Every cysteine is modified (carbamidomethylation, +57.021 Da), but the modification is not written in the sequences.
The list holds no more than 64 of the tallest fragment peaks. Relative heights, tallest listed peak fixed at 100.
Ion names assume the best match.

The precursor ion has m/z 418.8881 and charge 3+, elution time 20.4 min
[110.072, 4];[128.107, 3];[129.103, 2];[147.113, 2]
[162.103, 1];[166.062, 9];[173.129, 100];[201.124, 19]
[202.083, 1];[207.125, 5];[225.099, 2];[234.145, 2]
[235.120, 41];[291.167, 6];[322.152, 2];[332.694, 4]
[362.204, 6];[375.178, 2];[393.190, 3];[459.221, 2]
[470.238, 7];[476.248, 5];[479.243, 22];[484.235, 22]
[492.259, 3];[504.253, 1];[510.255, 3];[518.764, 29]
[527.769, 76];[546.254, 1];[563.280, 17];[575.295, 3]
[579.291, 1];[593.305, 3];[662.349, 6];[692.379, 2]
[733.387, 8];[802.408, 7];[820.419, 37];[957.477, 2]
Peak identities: 173.13 is a2 | 527.77 is y11++ | 235.12 is int(PH) | 820.42 is y9 | 518.76 is y11-H2O++ | 479.24 is y10++ | 201.12 is b2 | 563.28 is y6 | 733.39 is y8 | 470.24 is y10-H2O++ | 802.41 is y9-H2O | 662.35 is y7 | 291.17 is y3 | 362.20 is y4 | 207.13 is int(PH-CO) | 476.25 is y5 | 110.07 is imm. H | 593.31 is b6 | 575.30 is b6-H2O | 492.26 is int(PHSAV) | 393.19 is int(PHSA) | 322.15 is int(PHS) | 129.10 is y1-H2O | 234.15 is y2 | 692.38 is b7 | 147.11 is y1 | 957.48 is y10 | 225.10 is int(HS) | 459.22 is y5-NH3 | 504.25 is b5-H2O | 579.29 is int(PHSAVS) | 546.25 is y6-NH3 | 202.08 is int(SN)
Suggested sequence: SLPHSAVSNAGSK (0.99)
Molecular formula: C52H87N17O19; Matched intensity: 91%; Backbone bonds with an ion: 11 of 12; From protein: WD repeat-containing protein 20 (WDR20, Q8TBZ3); Protein's organism: Homo sapiens; Neutral mass: 1253.642 Da; Order taken from the database: S1-L2

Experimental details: Source species: Homo sapiens. Fragmentation used: HCD.